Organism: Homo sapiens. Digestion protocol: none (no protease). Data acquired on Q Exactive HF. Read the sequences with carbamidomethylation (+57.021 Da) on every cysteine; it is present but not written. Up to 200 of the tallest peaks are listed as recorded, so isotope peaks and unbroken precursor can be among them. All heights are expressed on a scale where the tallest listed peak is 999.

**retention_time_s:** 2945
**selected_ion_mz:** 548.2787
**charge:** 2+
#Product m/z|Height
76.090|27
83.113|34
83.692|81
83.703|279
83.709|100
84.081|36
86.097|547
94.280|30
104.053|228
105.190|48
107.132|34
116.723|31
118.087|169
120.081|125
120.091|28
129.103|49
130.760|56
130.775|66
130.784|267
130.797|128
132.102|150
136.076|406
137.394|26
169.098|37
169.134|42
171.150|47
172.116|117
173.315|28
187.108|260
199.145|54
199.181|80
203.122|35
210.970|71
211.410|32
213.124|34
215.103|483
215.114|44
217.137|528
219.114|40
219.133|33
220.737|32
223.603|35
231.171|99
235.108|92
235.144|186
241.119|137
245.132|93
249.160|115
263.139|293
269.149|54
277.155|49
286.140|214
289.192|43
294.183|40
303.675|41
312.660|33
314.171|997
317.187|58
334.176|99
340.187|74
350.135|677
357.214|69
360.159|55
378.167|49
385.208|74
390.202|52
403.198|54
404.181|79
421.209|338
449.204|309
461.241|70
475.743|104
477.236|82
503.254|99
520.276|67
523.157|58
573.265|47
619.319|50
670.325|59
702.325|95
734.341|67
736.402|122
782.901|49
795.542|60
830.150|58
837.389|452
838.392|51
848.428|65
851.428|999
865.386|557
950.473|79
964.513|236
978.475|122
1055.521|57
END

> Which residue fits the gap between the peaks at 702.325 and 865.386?
Difference 163.061, in line with tyrosine (Y) (residue mass 163.063).

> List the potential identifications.
MLDDRAYLV
Match confidence: high

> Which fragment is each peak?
[(851.428, "y7"), (865.386, "b7"), (86.097, "imm L/I"), (217.137, "a2"), (837.389, "a7"), (136.076, "imm Y"), (964.513, "y8"), (104.053, "imm M"), (118.087, "y1"), (736.402, "y6"), (978.475, "b8"), (231.171, "y2"), (702.325, "b6"), (245.132, "b2"), (950.473, "a8"), (360.159, "b3"), (838.392, "a7 13C")]

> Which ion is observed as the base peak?
That's y7 at m/z 851.428, in other words the last 7 residues (DDRAYLV), charge 1+.

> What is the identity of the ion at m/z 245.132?
The peak at m/z 245.132 is the ion b2, which here means the first 2 residues (ML), charge 1+.

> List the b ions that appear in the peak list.
b2, b3, b6, b7 and b8.